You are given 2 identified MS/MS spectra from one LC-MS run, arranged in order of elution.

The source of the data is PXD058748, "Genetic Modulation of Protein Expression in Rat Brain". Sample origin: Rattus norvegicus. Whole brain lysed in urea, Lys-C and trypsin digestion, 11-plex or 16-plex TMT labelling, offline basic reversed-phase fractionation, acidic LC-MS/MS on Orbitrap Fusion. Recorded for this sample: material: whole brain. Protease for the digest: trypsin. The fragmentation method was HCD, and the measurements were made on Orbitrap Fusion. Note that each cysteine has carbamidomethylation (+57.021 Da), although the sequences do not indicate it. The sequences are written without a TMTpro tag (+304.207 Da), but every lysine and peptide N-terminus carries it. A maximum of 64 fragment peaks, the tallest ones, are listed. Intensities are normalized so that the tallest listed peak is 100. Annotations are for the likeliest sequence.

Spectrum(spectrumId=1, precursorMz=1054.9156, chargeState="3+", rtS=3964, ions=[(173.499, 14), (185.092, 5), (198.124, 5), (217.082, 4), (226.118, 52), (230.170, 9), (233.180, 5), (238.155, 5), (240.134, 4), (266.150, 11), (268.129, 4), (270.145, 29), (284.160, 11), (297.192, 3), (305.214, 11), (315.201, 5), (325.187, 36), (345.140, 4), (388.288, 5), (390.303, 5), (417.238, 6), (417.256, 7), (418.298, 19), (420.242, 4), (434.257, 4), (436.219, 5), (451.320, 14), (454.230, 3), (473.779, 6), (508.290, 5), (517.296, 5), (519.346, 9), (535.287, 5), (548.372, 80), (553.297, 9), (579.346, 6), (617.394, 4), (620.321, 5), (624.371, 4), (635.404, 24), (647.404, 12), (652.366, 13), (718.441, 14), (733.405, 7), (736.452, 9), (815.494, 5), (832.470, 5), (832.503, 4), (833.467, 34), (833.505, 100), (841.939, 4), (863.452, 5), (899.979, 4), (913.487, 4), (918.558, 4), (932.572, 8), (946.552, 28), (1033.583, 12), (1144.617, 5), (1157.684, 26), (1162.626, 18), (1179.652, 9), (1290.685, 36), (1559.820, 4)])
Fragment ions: 833.505 -> y5 | 548.372 -> y2 | 226.118 -> int. QP | 325.187 -> int. VPQ | 1290.685 -> b9 | 833.467 -> b5 | 946.552 -> b6 | 1157.684 -> y8 | 635.404 -> y3 | 418.298 -> b1 | 1162.626 -> b8 | 451.320 -> y1 | 718.441 -> b4 | 647.404 -> b3 | 1033.583 -> b7 | 305.214 -> intact tag | 519.346 -> b2 | 736.452 -> y4 | 932.572 -> y6 | 417.256 -> y5 2+ | 579.346 -> y8 2+ | 185.092 -> int. SP | 1144.617 -> b8-H2O | 198.124 -> int. QP-CO | 815.494 -> y5-H2O | 390.303 -> a1 | 918.558 -> a6 | 217.082 -> int. SE | 617.394 -> y3-H2O | 345.140 -> int. SEQ
Possible peptides:
  LTQADISEQPAM(ox)TTVVPQVPTSPK (99%)
Theoretical neutral mass: 3161.7139 Da
Measured neutral mass: 3161.725 Da

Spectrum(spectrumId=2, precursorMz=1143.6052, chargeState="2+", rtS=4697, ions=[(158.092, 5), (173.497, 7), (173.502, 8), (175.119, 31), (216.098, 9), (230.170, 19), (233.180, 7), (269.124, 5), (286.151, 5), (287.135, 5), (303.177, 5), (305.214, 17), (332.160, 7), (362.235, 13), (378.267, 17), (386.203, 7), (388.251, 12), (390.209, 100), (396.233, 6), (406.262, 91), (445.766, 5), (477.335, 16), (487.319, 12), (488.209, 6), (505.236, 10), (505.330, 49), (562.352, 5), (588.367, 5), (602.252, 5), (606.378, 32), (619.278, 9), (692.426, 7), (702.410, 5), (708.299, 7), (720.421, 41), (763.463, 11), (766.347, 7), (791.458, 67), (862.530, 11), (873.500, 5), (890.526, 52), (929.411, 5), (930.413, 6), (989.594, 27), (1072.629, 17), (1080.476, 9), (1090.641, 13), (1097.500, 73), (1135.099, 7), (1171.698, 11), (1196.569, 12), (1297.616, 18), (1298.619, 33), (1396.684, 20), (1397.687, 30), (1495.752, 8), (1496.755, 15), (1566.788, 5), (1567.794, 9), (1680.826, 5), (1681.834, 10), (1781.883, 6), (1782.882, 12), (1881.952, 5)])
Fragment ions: 390.209 -> y3 | 406.262 -> b1 | 1097.500 -> y9 | 791.458 -> b5 | 890.526 -> b6 | 505.330 -> b2 | 720.421 -> b4 | 606.378 -> b3 | 175.119 -> y1 | 1397.687 -> y12 isotope | 989.594 -> b7 | 1396.684 -> y12 | 1297.616 -> y11 | 305.214 -> intact tag | 378.267 -> a1 | 1072.629 -> b8-H2O | 477.335 -> a2 | 1090.641 -> b8 | 1196.569 -> y10 | 487.319 -> b2-H2O | 1782.882 -> y16 isotope | 763.463 -> a5 | 862.530 -> a6 | 1171.698 -> b9-H2O | 1681.834 -> y15 isotope | 505.236 -> y4 | 619.278 -> y5 | 1080.476 -> y9-NH3 | 216.098 -> int. TN | 1495.752 -> y13 | 708.299 -> int. PAYFND | 692.426 -> a4 | 386.203 -> int. VTNA | 766.347 -> y6 | 1135.099 -> prec-NH3 2+ | 332.160 -> int. PAY | 488.209 -> y4-NH3 | 930.413 -> y7 isotope | 1781.883 -> y16 | 702.410 -> b4-H2O | 1680.826 -> y15 | 287.135 -> int. TNA | 602.252 -> y5-NH3 | 929.411 -> y7 | 588.367 -> b3-H2O | 269.124 -> int. TNA-H2O | 158.092 -> y1-NH3 | 303.177 -> y2 | 286.151 -> y2-NH3 | 873.500 -> b6-NH3 | 1566.788 -> y14
Possible peptides:
  TVTNAVVTVPAYFNDSQR (99%)
Theoretical neutral mass: 2285.1977 Da
Measured neutral mass: 2285.196 Da